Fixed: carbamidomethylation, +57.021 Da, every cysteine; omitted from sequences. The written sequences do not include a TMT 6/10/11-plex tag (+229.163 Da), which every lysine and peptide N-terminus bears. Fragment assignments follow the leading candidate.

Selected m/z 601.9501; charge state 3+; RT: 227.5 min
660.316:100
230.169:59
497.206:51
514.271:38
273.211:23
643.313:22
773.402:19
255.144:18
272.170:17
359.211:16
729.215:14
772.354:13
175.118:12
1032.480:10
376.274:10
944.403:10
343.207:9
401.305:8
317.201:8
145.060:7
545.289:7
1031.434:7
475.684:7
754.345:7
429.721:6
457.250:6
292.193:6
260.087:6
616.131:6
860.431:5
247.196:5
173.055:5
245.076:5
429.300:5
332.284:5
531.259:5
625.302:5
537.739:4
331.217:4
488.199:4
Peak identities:
internal SG	145.060
internal GD	173.055
y1	175.118
cleaved tag	230.169
internal DE	245.076
y2-NH3	255.144
internal SGD	260.087
y2	272.170
a1	331.217
y3	343.207
b1	359.211
y4	457.250
y5	514.271
b2	545.289
y6-H2O	625.302
y6	643.313
b3	660.316
y7-H2O	754.345
y7	772.354
b4	773.402
b5	860.431
y9	944.403
y10	1031.434
b7	1032.480
Proposed sequence: EWDLSGDEEGNAPR (99%)
Modifications: only the fixed ones
Monoisotopic mass: 1802.8274 Da
Precursor mass error: +0.6 ppm
Protein match: MIR domain-containing protein (CHLRE_16g665450v5, A0A2K3CTW4)
Position in protein: 875-888
Organism: Chlamydomonas reinhardtii
Order taken from the database: G6-D7

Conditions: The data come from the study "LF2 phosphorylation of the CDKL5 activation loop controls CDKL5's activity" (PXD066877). The sample was obtained from Chlamydomonas reinhardtii. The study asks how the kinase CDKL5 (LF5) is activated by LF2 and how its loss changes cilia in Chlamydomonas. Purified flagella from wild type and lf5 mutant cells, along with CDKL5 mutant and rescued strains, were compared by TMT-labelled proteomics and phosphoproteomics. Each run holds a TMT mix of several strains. Sample details: method: TMT 6-plex, Q Exactive Plus. Digestion: trypsin. Fragmentation mode: HCD.